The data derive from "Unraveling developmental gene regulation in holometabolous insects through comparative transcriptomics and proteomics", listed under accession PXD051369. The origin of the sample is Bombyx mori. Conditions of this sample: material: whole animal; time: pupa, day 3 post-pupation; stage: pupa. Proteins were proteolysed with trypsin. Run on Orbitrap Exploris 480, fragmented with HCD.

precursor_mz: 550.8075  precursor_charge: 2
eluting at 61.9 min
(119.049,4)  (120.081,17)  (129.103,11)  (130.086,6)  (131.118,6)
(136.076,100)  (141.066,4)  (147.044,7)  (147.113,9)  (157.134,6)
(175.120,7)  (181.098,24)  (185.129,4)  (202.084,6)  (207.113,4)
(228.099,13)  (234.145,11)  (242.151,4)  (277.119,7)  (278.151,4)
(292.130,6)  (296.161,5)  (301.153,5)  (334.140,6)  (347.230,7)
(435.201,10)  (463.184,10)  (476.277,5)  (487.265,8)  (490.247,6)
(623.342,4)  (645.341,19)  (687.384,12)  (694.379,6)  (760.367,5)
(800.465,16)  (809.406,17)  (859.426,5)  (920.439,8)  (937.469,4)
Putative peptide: NSVLSLPQSR, good
Molecular formula: C46H81N15O16; Calculated monoisotopic mass: 1099.5986 Da; Precursor mass error: +1.7 ppm; Matched intensity: 14%
Marked peaks: y1 175.12 | y4 487.27 | y6 687.38 | y7 800.47 | b2 202.08 | b3 301.15 | b7-NH3 694.38